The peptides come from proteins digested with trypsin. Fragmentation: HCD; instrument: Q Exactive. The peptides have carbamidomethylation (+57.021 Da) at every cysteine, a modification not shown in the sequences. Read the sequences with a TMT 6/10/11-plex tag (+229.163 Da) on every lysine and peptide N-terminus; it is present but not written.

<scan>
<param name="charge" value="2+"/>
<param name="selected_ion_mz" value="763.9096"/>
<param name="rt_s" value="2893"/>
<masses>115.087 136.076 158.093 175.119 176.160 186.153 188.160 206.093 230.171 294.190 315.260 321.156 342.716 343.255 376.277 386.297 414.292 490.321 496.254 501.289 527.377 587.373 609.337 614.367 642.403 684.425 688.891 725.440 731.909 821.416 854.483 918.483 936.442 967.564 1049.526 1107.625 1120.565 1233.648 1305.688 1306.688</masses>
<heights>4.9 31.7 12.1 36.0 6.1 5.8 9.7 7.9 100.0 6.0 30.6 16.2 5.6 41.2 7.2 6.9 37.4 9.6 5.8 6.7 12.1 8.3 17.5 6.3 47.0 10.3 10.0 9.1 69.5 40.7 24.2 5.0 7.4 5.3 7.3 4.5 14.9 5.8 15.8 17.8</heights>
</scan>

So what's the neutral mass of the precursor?
The neutral mass is 1525.805 Da, from (m/z − 1.00728) × 2.

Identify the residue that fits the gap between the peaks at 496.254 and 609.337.
Gap of 113.083 observed, consistent with residue mass 113.084 for leucine or isoleucine (L/I).

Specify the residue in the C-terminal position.
Arginine [R].

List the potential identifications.
1. LALDM(+15.99)EISAYR (0.99)

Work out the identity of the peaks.
136.076  imm. Y
158.093  y1-NH3
175.119  y1
230.171  intact tag
315.260  a1
321.156  y2-NH3
343.255  b1
386.297  a2
414.292  b2
496.254  y4
527.377  b3
609.337  y5
642.403  b4
725.440  b5-CH4SO
731.909  parent-CH4SO++
821.416  y7-CH4SO
854.483  b6-CH4SO
918.483  b6
936.442  y8-CH4SO
967.564  b7-CH4SO
1049.526  y9-CH4SO
1120.565  y10-CH4SO

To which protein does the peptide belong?
Lamin-B1 (Lmnb1, P14733), residues 369 to 379 (other genes whose proteins hold it: 1).

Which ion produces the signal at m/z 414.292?
The identity of the m/z 414.292 peak is b2: the first 2 residues (LA), charge 1+.

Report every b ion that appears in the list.
b1, b2, b3, b4 and b6.

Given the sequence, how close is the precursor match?
Calc. m/z 763.9079, error +2.2 ppm.